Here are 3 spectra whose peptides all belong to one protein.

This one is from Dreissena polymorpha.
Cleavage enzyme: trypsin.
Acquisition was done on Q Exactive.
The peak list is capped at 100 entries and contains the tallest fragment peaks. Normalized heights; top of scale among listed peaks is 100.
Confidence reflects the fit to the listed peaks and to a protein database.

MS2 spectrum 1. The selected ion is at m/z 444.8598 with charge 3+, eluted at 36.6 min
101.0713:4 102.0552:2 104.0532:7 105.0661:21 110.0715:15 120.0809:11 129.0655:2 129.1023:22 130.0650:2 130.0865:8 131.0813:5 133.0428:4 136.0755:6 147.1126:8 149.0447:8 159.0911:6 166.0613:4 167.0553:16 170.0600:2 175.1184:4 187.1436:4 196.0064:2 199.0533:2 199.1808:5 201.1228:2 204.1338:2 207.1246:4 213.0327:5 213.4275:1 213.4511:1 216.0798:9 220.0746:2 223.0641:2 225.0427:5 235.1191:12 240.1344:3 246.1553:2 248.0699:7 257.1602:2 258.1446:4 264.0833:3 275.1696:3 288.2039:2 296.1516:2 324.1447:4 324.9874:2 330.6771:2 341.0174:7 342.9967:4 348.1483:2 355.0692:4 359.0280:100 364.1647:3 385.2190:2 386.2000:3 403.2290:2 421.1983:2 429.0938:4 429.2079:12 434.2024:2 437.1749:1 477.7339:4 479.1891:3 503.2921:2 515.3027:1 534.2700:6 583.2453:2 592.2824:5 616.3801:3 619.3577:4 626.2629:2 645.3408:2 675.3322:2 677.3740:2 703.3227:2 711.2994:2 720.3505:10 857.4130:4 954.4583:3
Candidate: SC(cam)MPHWMQQK
Certainty: very high, 99%
Runners-up: n/a
Peak annotations: 147.1126 [y1 +K] | 275.1696 [y2 +Q] | 403.2290 [y3 +Q] | 534.2700 [y4 +M] | 720.3505 [y5 +W] | 857.4130 [y6 +H] | 429.2079 [y6^2] | 954.4583 [y7 +P] | 477.7339 [y7^2] | 248.0699 [b2 +SC(cam)] | 129.1023 [y1-H2O] | 130.0865 [y1-NH3] | 257.1602 [y2-H2O] | 258.1446 [y2-NH3] | 385.2190 [y3-H2O] | 386.2000 [y3-NH3] | 703.3227 [y5-NH3] | 220.0746 [a2] | 421.1983 [int(PHW)] | 583.2453 [int(HWMQ)] | 101.0713 [Imm-Q] | 104.0532 [Imm-M] | 110.0715 [Imm-H] | 133.0428 [Imm-C(cam)] | 159.0911 [Imm-W]

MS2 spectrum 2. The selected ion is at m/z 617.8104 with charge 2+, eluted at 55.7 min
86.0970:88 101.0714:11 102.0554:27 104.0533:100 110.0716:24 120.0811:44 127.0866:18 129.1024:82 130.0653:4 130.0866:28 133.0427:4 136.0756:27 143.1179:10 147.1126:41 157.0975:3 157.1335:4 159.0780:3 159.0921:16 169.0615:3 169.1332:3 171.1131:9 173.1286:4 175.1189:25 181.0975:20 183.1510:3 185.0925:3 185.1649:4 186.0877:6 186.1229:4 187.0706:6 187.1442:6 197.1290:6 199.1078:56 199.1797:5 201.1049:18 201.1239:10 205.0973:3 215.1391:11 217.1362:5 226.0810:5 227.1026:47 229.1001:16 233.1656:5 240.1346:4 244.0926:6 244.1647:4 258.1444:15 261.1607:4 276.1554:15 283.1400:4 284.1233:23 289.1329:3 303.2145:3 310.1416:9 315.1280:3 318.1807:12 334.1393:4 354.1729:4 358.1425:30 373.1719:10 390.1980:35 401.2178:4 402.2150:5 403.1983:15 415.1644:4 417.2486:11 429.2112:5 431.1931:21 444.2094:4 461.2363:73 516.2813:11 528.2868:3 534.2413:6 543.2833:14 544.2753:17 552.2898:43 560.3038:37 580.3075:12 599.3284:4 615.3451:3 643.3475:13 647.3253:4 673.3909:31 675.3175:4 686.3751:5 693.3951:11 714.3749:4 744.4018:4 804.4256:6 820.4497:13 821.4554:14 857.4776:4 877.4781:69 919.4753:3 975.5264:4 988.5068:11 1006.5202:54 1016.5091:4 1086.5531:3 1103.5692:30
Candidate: MPEGFLVANEK
Certainty: very high, 99%
Runners-up: n/a
Peak annotations: 147.1126 [y1 +K] | 276.1554 [y2 +E] | 390.1980 [y3 +N] | 461.2363 [y4 +A] | 560.3038 [y5 +V] | 673.3909 [y6 +L] | 820.4497 [y7 +F] | 877.4781 [y8 +G] | 1006.5202 [y9 +E] | 1103.5692 [y10 +P] | 552.2898 [y10^2] | 229.1001 [b2 +MP] | 358.1425 [b3 +E] | 415.1644 [b4 +G] | 675.3175 [b6 +FL] | 129.1024 [y1-H2O] | 130.0866 [y1-NH3] | 258.1444 [y2-H2O] | 373.1719 [y3-NH3] | 444.2094 [y4-NH3] | 402.2150 [y7-NH3^2] | 988.5068 [y9-H2O] | 1086.5531 [y10-NH3] | 201.1049 [a2] | 647.3253 [a6] | 143.1179 [int(VA-CO)] | 159.0780 [int(EG-CO)] | 169.0615 [int(EG-H2O)] | 171.1131 [int(VA)] | 186.0877 [int(AN)] | 187.0706 [int(EG)] | 199.1078 [int(PE-CO)] | 205.0973 [int(GF)] | 226.0810 [int(NE-H2O)] | 227.1026 [int(PE)] | 233.1656 [int(FL-CO)] | 244.0926 [int(NE)] | 261.1607 [int(FL)] | 284.1233 [int(PEG)] | 315.1280 [int(ANE)] | 318.1807 [int(GFL)] | 334.1393 [int(EGF)] | 417.2486 [int(GFLV)] | 431.1931 [int(PEGF)] | 544.2753 [int(PEGFL)] | 643.3475 [int(PEGFLV)] | 86.0970 [Imm-L/I] | 102.0554 [Imm-E] | 104.0533 [Imm-M] | 120.0811 [Imm-F]

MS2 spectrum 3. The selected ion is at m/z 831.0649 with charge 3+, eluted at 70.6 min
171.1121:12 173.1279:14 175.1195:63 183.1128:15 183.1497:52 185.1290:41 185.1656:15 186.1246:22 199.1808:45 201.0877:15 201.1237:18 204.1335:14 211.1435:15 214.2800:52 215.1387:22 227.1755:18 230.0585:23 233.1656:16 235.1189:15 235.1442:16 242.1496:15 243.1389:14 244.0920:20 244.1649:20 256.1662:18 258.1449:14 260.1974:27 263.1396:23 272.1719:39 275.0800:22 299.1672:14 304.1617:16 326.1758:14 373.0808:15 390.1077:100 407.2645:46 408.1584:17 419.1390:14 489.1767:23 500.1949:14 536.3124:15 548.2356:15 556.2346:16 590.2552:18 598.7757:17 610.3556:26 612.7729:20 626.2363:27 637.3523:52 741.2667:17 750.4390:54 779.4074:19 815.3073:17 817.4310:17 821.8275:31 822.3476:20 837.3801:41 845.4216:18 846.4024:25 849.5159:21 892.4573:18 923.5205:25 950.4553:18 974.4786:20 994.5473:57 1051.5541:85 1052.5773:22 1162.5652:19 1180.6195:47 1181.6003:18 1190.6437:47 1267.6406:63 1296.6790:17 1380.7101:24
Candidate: C(cam)NDVHDGKGGALSESDVLTEFLK
Certainty: very high, 99%
Runners-up: n/a
Peak annotations: 260.1974 [y2 +LK] | 407.2645 [y3 +F] | 204.1335 [y3^2] | 536.3124 [y4 +E] | 637.3523 [y5 +T] | 750.4390 [y6 +L] | 849.5159 [y7 +V] | 1051.5541 [y9 +SD] | 1180.6195 [y10 +E] | 1267.6406 [y11 +S] | 1380.7101 [y12 +L] | 275.0800 [b2 +C(cam)N] | 390.1077 [b3 +D] | 489.1767 [b4 +V] | 626.2363 [b5 +H] | 741.2667 [b6 +D] | 556.2346 [b11^2] | 612.7729 [b12^2 +L] | 821.8275 [b16^2] | 373.0808 [b3-NH3] | 242.1496 [int(GAL)] | 419.1390 [int(SESD)]

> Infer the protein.
SAM-dependent MTase RsmB/NOP-type domain-containing protein (DPMN_169396, A0A9D4IC68).

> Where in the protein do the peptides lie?
CNDVHDGKGGALSESDVLTEFLK (70-92), MPEGFLVANEK (202-212), SCMPHWMQQK (504-513).

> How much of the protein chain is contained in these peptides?
The coverage comes to 44 of 721 residues, or 6%.